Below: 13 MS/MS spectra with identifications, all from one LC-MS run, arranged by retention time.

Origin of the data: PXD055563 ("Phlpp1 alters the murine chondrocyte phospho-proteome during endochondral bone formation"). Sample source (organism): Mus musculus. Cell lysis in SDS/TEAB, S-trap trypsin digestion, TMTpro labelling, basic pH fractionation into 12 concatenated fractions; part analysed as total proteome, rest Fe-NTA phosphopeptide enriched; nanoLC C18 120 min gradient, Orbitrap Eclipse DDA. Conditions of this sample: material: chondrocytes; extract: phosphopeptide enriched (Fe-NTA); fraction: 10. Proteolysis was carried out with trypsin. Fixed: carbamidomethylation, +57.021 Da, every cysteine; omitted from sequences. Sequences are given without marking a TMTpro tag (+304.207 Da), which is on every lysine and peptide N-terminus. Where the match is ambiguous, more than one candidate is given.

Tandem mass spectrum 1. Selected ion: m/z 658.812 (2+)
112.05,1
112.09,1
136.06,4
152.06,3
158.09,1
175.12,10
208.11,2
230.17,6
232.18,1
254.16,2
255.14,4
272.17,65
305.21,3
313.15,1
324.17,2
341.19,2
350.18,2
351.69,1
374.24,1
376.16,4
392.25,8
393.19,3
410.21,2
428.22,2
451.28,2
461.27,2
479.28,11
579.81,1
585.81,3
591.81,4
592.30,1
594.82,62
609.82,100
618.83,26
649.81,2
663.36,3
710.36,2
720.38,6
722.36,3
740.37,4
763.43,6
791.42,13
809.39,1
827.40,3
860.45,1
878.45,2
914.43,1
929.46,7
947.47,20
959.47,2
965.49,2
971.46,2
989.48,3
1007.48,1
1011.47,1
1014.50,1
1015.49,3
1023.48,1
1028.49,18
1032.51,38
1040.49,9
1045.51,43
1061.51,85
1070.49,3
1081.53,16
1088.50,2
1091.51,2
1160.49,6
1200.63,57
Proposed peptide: SSPSGASS(+79.97)PR
P(correct): 99%
Calculated monoisotopic mass: 1315.6094 Da; Source protein: E3 ubiquitin-protein ligase MYCBP2 (Mycbp2, Q7TPH6)
Peak labels: 175.12 y1; 272.17 y2; 392.25 b1; 479.28 b2; 663.36 b4; 720.38 b5; 791.42 b6; 878.45 b7; 158.09 y1-NH3; 254.16 y2-H2O; 255.14 y2-NH3; 341.19 y3-H3PO4; 428.22 y4-H3PO4; 740.37 y8-H3PO4; 827.40 y9-H3PO4; 461.27 b2-H2O; 860.45 b7-H2O; 947.47 b8-H3PO4; 451.28 a2; 763.43 a6; 609.82 p-H3PO4 2+; 649.81 p-H2O 2+; 313.15 int(PSGA); 112.09 imm. R-NH3; 305.21 tag ion

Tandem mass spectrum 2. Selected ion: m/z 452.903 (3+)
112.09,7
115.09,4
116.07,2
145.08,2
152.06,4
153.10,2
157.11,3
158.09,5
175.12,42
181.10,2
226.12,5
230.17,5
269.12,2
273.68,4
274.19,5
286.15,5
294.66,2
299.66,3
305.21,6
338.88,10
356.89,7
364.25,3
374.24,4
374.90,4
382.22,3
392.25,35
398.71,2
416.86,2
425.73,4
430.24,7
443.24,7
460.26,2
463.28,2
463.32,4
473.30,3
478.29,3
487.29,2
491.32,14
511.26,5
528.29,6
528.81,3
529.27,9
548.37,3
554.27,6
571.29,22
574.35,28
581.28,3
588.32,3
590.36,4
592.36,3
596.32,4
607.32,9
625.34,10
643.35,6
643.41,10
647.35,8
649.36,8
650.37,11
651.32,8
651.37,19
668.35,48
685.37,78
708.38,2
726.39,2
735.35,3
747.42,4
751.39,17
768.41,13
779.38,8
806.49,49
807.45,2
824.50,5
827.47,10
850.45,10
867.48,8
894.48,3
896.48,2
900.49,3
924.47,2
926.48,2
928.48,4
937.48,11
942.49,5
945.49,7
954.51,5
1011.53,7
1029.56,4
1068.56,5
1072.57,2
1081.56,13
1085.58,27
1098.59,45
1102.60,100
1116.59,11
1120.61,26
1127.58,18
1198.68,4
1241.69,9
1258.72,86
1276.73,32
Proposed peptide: SVT(+79.97)PQRER
P(correct): 99%
Calculated monoisotopic mass: 1355.6883 Da; Source protein: Serine/arginine repetitive matrix protein 2 (Srrm2, Q8BTI8)
Peak labels: 175.12 y1; 460.26 y3; 588.32 y4; 294.66 y4 2+; 685.37 y5; 392.25 b1; 491.32 b2; 157.11 y1-H2O; 158.09 y1-NH3; 286.15 y2-H2O; 443.24 y3-NH3; 571.29 y4-NH3; 668.35 y5-NH3; 768.41 y6-H3PO4; 867.48 y7-H3PO4; 473.30 b2-H2O; 574.35 b3-H3PO4; 478.29 b6-H3PO4 2+; 364.25 a1; 463.32 a2; 382.22 int(PQR); 511.26 int(PQRE); 112.09 imm. R-NH3; 305.21 tag ion

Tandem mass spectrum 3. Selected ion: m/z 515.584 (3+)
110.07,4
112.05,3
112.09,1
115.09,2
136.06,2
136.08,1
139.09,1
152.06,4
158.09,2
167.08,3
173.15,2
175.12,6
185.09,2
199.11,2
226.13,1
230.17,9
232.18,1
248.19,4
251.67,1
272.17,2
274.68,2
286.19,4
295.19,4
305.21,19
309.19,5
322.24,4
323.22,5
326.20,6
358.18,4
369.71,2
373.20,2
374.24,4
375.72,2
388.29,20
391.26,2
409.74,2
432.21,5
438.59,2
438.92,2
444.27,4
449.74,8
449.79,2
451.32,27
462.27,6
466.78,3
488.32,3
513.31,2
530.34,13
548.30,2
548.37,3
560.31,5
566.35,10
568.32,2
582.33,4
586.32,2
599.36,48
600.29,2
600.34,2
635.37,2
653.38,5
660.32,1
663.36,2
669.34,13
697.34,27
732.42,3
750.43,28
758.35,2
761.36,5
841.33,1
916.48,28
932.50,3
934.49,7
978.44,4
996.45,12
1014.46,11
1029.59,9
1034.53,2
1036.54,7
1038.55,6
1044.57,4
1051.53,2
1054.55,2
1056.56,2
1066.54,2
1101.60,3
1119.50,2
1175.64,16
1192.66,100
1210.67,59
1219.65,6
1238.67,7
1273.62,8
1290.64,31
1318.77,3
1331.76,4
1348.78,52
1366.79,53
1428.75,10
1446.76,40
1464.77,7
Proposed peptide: S(+79.97)RS(+79.97)PSDK
P(correct): 90%
Calculated monoisotopic mass: 1543.7294 Da; Source protein: Probable ATP-dependent RNA helicase DDX46 (Ddx46, Q569Z5)
Peak labels: 451.32 y1; 566.35 y2; 653.38 y3; 750.43 y4; 375.72 y4 2+; 635.37 y3-H2O; 732.42 y4-H2O; 530.34 b2-H3PO4; 697.34 b3-H3PO4; 996.45 b6-H3PO4; 112.09 imm. R-NH3; 305.21 tag ion

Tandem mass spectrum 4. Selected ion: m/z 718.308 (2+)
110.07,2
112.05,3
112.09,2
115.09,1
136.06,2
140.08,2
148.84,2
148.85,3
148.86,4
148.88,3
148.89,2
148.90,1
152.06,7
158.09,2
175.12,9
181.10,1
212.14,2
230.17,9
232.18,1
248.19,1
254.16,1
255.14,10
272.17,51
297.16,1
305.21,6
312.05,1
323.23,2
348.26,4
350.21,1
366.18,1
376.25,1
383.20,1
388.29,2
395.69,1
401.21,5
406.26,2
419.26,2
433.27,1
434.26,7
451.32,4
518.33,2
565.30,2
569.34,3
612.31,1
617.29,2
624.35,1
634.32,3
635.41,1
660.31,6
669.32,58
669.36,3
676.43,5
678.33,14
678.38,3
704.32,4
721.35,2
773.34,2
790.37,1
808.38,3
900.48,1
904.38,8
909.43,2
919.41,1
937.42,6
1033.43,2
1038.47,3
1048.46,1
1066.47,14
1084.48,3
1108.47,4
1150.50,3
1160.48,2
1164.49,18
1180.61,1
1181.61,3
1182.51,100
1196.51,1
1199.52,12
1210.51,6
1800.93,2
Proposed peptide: EMS(+79.97)SSEEPR
P(correct): 98%
Calculated monoisotopic mass: 1434.6023 Da
Peak labels: 175.12 y1; 272.17 y2; 401.21 y3; 617.29 y5; 704.32 y6; 434.26 b1; 565.30 b2; 158.09 y1-NH3; 254.16 y2-H2O; 255.14 y2-NH3; 383.20 y3-H2O; 773.34 y7-H3PO4; 904.38 y8-H3PO4; 634.32 b3-H3PO4; 721.35 b4-H3PO4; 808.38 b5-H3PO4; 937.42 b6-H3PO4; 1066.47 b7-H3PO4; 406.26 a1; 669.32 p-H3PO4 2+; 112.09 imm. R-NH3; 305.21 tag ion

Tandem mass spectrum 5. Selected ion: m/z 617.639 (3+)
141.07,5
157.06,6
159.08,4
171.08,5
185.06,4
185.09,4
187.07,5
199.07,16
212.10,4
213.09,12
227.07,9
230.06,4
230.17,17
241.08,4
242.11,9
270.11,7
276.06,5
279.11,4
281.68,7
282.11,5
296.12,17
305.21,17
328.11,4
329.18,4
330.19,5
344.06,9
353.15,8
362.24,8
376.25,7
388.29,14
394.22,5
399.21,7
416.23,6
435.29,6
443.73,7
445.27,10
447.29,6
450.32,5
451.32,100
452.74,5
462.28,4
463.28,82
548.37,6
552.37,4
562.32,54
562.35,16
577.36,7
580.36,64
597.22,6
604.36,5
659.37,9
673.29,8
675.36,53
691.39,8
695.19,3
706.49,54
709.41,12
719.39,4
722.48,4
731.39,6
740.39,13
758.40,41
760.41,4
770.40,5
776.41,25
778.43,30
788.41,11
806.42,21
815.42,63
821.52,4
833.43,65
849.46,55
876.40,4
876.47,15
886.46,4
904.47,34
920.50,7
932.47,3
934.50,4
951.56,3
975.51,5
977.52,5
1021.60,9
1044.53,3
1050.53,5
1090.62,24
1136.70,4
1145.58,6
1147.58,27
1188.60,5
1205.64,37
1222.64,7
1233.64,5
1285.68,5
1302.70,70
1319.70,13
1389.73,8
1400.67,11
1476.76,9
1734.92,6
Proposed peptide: GTPDTGAAS(+79.97)EEK
P(correct): 99%
Calculated monoisotopic mass: 1849.8956 Da; Source protein: Eukaryotic translation initiation factor 5B (Eif5b, Q05D44)
Peak labels: 451.32 y1; 580.36 y2; 709.41 y3; 876.40 y4; 362.24 b1; 463.28 b2; 675.36 b4; 776.41 b5; 833.43 b6; 904.47 b7; 975.51 b8; 562.35 y2-H2O; 281.68 y2-H2O 2+; 691.39 y3-H2O; 778.43 y4-H3PO4; 849.46 y5-H3PO4; 920.50 y6-H3PO4; 977.52 y7-H3PO4; 445.27 b2-H2O; 758.40 b5-H2O; 815.42 b6-H2O; 886.46 b7-H2O; 1044.53 b9-H3PO4; 435.29 a2; 876.47 a7; 141.07 int(TG-H2O); 159.08 int(TG); 185.09 int(PD-CO); 213.09 int(PD); 305.21 tag ion

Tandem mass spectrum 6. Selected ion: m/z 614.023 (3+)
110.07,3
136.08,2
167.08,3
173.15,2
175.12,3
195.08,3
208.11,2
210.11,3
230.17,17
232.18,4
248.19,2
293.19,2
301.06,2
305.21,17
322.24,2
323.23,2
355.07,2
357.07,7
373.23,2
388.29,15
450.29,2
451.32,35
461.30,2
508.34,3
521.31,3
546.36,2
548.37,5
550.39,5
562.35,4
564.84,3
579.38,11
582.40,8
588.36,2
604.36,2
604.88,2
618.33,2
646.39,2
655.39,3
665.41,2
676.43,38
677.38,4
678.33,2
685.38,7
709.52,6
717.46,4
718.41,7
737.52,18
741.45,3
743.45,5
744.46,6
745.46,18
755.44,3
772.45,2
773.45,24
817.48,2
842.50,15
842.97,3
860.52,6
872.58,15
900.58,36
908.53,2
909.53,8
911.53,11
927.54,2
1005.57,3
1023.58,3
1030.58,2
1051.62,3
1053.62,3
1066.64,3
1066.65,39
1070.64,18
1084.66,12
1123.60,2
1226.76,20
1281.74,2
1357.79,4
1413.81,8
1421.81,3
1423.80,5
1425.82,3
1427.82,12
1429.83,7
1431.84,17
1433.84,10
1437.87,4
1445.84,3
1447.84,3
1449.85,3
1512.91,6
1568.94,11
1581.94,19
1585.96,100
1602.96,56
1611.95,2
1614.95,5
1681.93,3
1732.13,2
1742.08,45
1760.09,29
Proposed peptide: KYPS(+79.97)PQK
P(correct): 99%
Calculated monoisotopic mass: 1839.0477 Da; Source protein: RNA-binding protein 27 (Rbm27, Q5SFM8)
Peak labels: 451.32 y1; 579.38 y2; 676.43 y3; 737.52 b1; 900.58 b2; 562.35 y2-NH3; 745.46 y4-H3PO4; 373.23 y4-H3PO4 2+; 842.50 y5-H3PO4; 1005.57 y6-H3PO4; 1066.65 b4-H3PO4; 646.39 b6-H3PO4 2+; 709.52 a1; 872.58 a2; 136.08 imm. Y; 305.21 tag ion

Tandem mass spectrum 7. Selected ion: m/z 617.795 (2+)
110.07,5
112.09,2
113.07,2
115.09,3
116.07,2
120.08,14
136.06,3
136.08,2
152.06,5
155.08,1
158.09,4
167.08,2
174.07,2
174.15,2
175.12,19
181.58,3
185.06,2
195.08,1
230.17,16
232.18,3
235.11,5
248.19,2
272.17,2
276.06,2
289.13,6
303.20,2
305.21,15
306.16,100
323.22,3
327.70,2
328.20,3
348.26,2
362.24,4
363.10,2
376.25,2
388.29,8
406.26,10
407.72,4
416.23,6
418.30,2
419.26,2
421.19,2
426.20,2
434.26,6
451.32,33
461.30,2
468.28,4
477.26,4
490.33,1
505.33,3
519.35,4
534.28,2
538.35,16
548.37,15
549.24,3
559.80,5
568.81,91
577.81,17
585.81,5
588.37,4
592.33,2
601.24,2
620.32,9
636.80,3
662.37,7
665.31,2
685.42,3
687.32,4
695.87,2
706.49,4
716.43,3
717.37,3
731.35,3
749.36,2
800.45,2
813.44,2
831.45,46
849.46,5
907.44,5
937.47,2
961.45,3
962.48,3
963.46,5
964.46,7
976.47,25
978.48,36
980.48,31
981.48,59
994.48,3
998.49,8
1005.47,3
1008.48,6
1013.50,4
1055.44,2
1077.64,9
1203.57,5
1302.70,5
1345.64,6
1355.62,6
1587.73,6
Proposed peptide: TLS(+79.97)QDMR
P(correct): 99%
Calculated monoisotopic mass: 1233.5749 Da; Source protein: Multivesicular body subunit 12A (Mvb12a, Q78HU3)
Peak labels: 175.12 y1; 306.16 y2; 421.19 y3; 549.24 y4; 406.26 b1; 519.35 b2; 158.09 y1-NH3; 289.13 y2-NH3; 731.35 y6-H3PO4; 588.37 b3-H3PO4; 716.43 b4-H3PO4; 831.45 b5-H3PO4; 568.81 p-H3PO4 2+; 112.09 imm. R-NH3; 305.21 tag ion

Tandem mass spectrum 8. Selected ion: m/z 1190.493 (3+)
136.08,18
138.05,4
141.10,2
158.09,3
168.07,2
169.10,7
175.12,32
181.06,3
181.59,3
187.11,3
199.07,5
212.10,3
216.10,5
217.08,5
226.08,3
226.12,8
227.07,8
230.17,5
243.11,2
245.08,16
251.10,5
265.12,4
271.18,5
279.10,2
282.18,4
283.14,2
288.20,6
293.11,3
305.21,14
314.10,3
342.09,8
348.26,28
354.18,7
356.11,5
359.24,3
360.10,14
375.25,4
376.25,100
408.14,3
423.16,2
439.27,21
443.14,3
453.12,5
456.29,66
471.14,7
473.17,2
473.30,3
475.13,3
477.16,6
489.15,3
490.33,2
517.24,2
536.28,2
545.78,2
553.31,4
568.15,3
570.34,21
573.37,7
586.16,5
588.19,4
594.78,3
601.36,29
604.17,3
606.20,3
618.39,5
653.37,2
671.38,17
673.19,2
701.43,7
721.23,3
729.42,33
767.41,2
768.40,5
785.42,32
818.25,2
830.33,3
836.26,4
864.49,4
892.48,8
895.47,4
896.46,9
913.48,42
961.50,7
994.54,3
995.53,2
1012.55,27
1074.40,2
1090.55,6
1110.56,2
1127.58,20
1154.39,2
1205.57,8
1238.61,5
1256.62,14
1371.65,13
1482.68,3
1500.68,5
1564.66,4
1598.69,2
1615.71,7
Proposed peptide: APQQYS(+79.97)EDEDDYEDEDEDVQNTNPAIR
P(correct): 99%
Calculated monoisotopic mass: 3568.4600 Da; Source protein: Ubiquitin carboxyl-terminal hydrolase BAP1 (Bap1, Q99PU7)
Peak labels: 175.12 y1; 288.20 y2; 359.24 y3; 456.29 y4; 570.34 y5; 671.38 y6; 785.42 y7; 913.48 y8; 1012.55 y9; 1127.58 y10; 1256.62 y11; 1371.65 y12; 1500.68 y13; 1615.71 y14; 376.25 b1; 473.30 b2; 601.36 b3; 729.42 b4; 892.48 b5; 158.09 y1-NH3; 271.18 y2-NH3; 439.27 y4-NH3; 553.31 y5-NH3; 653.37 y6-H2O; 767.41 y7-H2O; 768.40 y7-NH3; 895.47 y8-H2O; 896.46 y8-NH3; 994.54 y9-H2O; 995.53 y9-NH3; 1110.56 y10-NH3; 1238.61 y11-H2O; 1482.68 y13-H2O; 1598.69 y14-NH3; 961.50 b6-H3PO4; 1090.55 b7-H3PO4; 1205.57 b8-H3PO4; 1564.66 b11-H3PO4; 348.26 a1; 573.37 a3; 701.43 a4; 864.49 a5; 141.10 int(PA-CO); 169.10 int(PA); 212.10 int(NP); 216.10 int(NT); 217.08 int(ED-CO); 226.12 int(PQ); 227.07 int(ED-H2O); 243.11 int(QN); 245.08 int(ED); 251.10 int(DY-CO); 265.12 int(YE-CO); 279.10 int(DY); 282.18 int(PAI); 283.14 int(NPA); 293.11 int(YE); 342.09 int(DED-H2O); 354.18 int(PQQ); 360.10 int(DED); 408.14 int(DYE); 475.13 int(DEDD); 489.15 int(EDED); 517.24 int(PQQY); 136.08 imm. Y; 305.21 tag ion

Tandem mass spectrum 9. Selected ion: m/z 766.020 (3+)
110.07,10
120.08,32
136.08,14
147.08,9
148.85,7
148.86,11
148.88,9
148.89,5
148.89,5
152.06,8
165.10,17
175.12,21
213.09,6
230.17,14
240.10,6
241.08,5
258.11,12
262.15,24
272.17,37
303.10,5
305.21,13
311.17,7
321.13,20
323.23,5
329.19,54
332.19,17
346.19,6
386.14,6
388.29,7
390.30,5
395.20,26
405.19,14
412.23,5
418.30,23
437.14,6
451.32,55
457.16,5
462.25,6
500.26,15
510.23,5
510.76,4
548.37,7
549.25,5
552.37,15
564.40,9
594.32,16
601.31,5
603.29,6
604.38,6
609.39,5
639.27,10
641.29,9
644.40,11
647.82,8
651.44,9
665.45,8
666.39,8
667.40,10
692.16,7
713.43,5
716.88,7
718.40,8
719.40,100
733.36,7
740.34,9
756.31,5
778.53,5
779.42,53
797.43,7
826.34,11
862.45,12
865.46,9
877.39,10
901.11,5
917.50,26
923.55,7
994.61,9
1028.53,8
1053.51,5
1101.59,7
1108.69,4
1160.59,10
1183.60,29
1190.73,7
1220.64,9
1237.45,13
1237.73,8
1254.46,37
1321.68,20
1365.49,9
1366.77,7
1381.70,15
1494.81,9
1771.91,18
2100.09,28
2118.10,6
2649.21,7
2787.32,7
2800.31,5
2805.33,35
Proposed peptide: IWDPTPSHT(+79.97)PAGAAT(+79.97)PGR
P(correct): 99%
Calculated monoisotopic mass: 2295.0411 Da; Source protein: Splicing factor 3B subunit 1 (Sf3b1, Q99NB9)
Peak labels: 175.12 y1; 329.19 y3; 165.10 y3 2+; 877.39 y9; 418.30 b1; 604.38 b2; 719.40 b3; 917.50 b5; 1101.59 b7; 412.23 y4-H3PO4; 779.42 y9-H3PO4; 549.25 y11-H3PO4 2+; 641.29 y13-H3PO4 2+; 740.34 y15-H3PO4 2+; 1220.64 b8-H2O; 1321.68 b9-H3PO4; 390.30 a1; 733.36 p-H3PO4 3+; 110.07 imm. H; 305.21 tag ion

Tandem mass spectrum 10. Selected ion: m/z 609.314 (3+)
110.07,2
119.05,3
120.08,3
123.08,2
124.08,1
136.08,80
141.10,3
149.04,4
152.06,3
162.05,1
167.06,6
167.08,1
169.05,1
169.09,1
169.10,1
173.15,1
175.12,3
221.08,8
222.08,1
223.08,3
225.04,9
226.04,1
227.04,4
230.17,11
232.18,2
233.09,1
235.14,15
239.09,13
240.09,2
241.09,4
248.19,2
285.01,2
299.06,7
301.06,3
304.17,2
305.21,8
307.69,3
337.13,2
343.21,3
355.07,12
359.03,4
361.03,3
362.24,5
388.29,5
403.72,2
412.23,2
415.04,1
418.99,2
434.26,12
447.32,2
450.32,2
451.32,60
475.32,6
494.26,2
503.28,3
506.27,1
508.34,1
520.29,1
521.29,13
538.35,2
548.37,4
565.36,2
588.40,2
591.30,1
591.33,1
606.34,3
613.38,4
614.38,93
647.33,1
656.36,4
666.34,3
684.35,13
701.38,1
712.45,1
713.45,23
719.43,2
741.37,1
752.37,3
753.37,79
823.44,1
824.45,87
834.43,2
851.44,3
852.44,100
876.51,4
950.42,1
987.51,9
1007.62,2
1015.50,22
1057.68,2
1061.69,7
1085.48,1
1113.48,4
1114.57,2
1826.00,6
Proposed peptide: ESYS(+79.97)VYVYK
P(correct): 99%
Calculated monoisotopic mass: 1824.9196 Da
Peak labels: 451.32 y1; 614.38 y2; 307.69 y2 2+; 713.45 y3; 876.51 y4; 434.26 b1; 521.29 b2; 684.35 b3; 950.42 b5; 1113.48 b6; 503.28 b2-H2O; 666.34 b3-H2O; 753.37 b4-H3PO4; 852.44 b5-H3PO4; 1015.50 b6-H3PO4; 1114.57 b7-H3PO4; 656.36 a3; 1085.48 a6; 136.08 imm. Y; 305.21 tag ion

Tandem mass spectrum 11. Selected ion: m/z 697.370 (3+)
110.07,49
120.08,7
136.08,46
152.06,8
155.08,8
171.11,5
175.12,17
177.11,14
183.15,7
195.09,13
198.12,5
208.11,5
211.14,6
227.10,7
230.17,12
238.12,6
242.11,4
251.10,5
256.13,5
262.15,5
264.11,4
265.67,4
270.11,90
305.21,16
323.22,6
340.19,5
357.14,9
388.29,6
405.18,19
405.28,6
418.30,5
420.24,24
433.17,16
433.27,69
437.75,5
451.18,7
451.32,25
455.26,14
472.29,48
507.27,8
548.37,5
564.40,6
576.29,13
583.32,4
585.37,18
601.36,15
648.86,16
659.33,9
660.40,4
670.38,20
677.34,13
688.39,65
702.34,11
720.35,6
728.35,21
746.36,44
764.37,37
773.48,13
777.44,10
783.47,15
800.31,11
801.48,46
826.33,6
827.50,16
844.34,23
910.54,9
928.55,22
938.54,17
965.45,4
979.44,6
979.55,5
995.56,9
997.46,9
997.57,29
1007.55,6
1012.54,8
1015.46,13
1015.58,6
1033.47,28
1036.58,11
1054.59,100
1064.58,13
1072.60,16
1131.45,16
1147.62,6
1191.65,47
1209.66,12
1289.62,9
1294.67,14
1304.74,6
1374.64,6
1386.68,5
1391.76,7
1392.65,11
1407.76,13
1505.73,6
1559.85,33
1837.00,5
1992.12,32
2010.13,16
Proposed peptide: QPASLHGS(+79.97)TELLPLSR
P(correct): 98%
Calculated monoisotopic mass: 2089.0894 Da; Source protein: Rab GTPase-binding effector protein 2 (Rabep2, Q91WG2)
Peak labels: 175.12 y1; 262.15 y2; 472.29 y4; 585.37 y5; 827.50 y7; 928.55 y8; 1289.62 y11; 433.27 b1; 601.36 b3; 688.39 b4; 801.48 b5; 938.54 b6; 995.56 b7; 1392.65 b10; 1505.73 b11; 455.26 y4-NH3; 910.54 y8-H2O; 997.57 y9-H3PO4; 1054.59 y10-H3PO4; 1191.65 y11-H3PO4; 1304.74 y12-H3PO4; 1391.76 y13-H3PO4; 1559.85 y15-H3PO4; 670.38 b4-H2O; 783.47 b5-H2O; 1064.58 b8-H3PO4; 583.32 b9-H3PO4 2+; 1294.67 b10-H3PO4; 1374.64 b10-H2O; 1407.76 b11-H3PO4; 405.28 a1; 660.40 a4; 773.48 a5; 183.15 int(LP-CO); 195.09 int(HG); 211.14 int(LP); 238.12 int(PAS-H2O); 256.13 int(PAS); 110.07 imm. H; 305.21 tag ion

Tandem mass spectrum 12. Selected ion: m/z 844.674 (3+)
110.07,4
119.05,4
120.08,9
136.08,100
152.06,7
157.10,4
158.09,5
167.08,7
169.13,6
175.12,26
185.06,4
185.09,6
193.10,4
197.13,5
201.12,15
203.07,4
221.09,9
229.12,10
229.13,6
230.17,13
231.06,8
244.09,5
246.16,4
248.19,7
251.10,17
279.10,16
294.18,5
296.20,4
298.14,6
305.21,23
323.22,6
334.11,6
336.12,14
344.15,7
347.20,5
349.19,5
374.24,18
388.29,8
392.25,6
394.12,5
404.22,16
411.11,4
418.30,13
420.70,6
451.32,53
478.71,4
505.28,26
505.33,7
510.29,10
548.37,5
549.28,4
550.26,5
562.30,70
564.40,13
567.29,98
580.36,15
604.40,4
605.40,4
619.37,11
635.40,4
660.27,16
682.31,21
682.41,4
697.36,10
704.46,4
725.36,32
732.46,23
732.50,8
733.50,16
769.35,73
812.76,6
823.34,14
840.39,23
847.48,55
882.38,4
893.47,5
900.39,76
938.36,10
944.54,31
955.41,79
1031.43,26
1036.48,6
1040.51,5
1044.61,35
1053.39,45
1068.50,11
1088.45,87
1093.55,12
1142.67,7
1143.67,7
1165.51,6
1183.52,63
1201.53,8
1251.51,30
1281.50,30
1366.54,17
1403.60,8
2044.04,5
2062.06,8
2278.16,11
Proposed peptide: S(+79.97)MGYDDLDYGMMSDYGTAR
P(correct): 99%
Calculated monoisotopic mass: 2531.0017 Da
Peak labels: 175.12 y1; 246.16 y2; 347.20 y3; 404.22 y4; 567.29 y5; 682.31 y6; 769.35 y7; 900.39 y8; 1031.43 y9; 1088.45 y10; 1251.51 y11; 1366.54 y12; 660.27 b3; 823.34 b4; 938.36 b5; 1053.39 b6; 1281.50 b8; 158.09 y1-NH3; 229.13 y2-NH3; 549.28 y5-H2O; 550.26 y5-NH3; 882.38 y8-H2O; 505.28 b2-H3PO4; 562.30 b3-H3PO4; 725.36 b4-H3PO4; 840.39 b5-H3PO4; 955.41 b6-H3PO4; 1068.50 b7-H3PO4; 1183.52 b8-H3PO4; 1403.60 b10-H3PO4; 185.06 int(SD-H2O); 193.10 int(GY-CO); 201.12 int(DL-CO); 203.07 int(SD); 221.09 int(GY); 229.12 int(DL); 231.06 int(DD); 251.10 int(YD-CO); 279.10 int(YD); 334.11 int(MSD); 336.12 int(GYD); 344.15 int(DDL); 394.12 int(YDD); 136.08 imm. Y; 305.21 tag ion

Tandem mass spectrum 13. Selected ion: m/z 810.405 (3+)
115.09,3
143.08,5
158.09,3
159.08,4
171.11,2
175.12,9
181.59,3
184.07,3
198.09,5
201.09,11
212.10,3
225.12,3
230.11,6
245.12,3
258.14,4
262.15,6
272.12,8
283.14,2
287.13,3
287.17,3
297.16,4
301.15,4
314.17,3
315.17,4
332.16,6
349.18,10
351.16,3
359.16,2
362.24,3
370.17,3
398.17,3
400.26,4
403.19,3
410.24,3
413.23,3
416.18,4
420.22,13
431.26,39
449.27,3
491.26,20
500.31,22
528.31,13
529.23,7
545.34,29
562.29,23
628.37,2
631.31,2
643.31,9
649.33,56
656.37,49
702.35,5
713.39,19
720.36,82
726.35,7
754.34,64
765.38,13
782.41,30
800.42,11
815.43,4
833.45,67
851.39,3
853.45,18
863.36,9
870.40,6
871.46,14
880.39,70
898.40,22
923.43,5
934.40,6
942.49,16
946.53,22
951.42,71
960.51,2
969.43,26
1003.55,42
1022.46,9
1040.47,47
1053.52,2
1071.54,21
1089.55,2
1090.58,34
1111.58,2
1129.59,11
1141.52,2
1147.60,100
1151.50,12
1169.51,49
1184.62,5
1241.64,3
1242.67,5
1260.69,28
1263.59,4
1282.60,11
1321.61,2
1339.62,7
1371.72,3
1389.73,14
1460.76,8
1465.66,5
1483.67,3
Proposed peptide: GS(+79.97)PQGSAAELGSGLLASAAASSR
P(correct): 99%
Calculated monoisotopic mass: 2428.1920 Da; Source protein: Forkhead box protein C1 (Foxc1, Q61572)
Peak labels: 175.12 y1; 262.15 y2; 349.18 y3; 420.22 y4; 491.26 y5; 562.29 y6; 649.33 y7; 720.36 y8; 833.45 y9; 946.53 y10; 1003.55 y11; 1090.58 y12; 1147.60 y13; 1260.69 y14; 1389.73 y15; 1460.76 y16; 362.24 b1; 529.23 b2; 754.34 b4; 898.40 b6; 969.43 b7; 1040.47 b8; 1169.51 b9; 1282.60 b10; 1339.62 b11; 1483.67 b13; 158.09 y1-NH3; 245.12 y2-NH3; 332.16 y3-NH3; 403.19 y4-NH3; 631.31 y7-H2O; 702.35 y8-H2O; 815.43 y9-H2O; 1129.59 y13-H2O; 1242.67 y14-H2O; 1371.72 y15-H2O; 431.26 b2-H3PO4; 528.31 b3-H3PO4; 656.37 b4-H3PO4; 713.39 b5-H3PO4; 800.42 b6-H3PO4; 880.39 b6-H2O; 871.46 b7-H3PO4; 951.42 b7-H2O; 942.49 b8-H3PO4; 1022.46 b8-H2O; 1071.54 b9-H3PO4; 1151.50 b9-H2O; 1184.62 b10-H3PO4; 1241.64 b11-H3PO4; 1321.61 b11-H2O; 1465.66 b13-H2O; 726.35 a4; 870.40 a6; 1141.52 a9; 115.09 int(AA-CO); 143.08 int(AA); 159.08 int(SA); 171.11 int(LG); 201.09 int(AE); 212.10 int(SAA-H2O); 230.11 int(SAA); 258.14 int(LGS); 272.12 int(AAE); 283.14 int(PQG); 287.13 int(GSAA); 301.15 int(ASAA); 314.17 int(AEL); 315.17 int(LGSG); 359.16 int(SAAE); 370.17 int(PQGS)